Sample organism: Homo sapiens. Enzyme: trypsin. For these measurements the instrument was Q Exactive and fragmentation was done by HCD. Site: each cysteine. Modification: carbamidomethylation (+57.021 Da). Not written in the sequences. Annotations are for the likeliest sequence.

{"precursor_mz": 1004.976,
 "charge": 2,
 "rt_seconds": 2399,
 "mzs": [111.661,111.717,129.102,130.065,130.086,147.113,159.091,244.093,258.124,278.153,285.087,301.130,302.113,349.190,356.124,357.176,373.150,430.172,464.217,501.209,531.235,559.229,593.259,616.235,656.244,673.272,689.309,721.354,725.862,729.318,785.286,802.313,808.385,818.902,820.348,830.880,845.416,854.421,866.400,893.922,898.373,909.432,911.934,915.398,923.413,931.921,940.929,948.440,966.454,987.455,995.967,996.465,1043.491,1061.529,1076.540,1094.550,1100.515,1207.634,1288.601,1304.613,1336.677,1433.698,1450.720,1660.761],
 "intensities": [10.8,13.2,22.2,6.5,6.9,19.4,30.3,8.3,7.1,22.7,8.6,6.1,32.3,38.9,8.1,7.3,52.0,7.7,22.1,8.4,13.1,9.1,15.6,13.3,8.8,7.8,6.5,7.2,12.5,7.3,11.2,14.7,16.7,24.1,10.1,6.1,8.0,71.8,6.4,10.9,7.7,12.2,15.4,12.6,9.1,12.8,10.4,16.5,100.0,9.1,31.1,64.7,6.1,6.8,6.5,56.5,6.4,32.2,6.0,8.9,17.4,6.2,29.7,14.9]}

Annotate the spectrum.
y9 (966.454), y15(2+) (854.421), precursor-17(2+) (996.465), y10 (1094.550), b3 (373.150), y3 (349.190), b2 (302.113), y11 (1207.634), precursor-18(2+) (995.967), imm(W) (159.091), y13 (1450.720), y14(2+) (818.902), y2 (278.153), y1-18 (129.102), y4 (464.217), y1 (147.113), y12 (1336.677), y7 (808.385), y9-18 (948.440), y5 (593.259), y16(2+) (911.934), b14 (1660.761), b6 (802.313), a4 (531.235), b16(2+) (931.921), b7 (915.398), y13(2+) (725.862), y8 (909.432), b6-17 (785.286), b16-17(2+) (923.413), b4 (559.229), b5-17 (656.244), int AWNE (501.209), int NE (244.093), y15-18(2+) (845.416), b5 (673.272), b7-17 (898.373), int WNE (430.172), int NEL (357.176), y6 (721.354), int AW (258.124), y1-17 (130.086), y10-18 (1076.540), b15(2+) (866.400), b9 (1100.515), y13-17 (1433.698), int WN (301.130), b14(2+) (830.880), b8 (1043.491), b11 (1288.601)

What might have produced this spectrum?
WDAWNELKGTSKEDAMK [99%]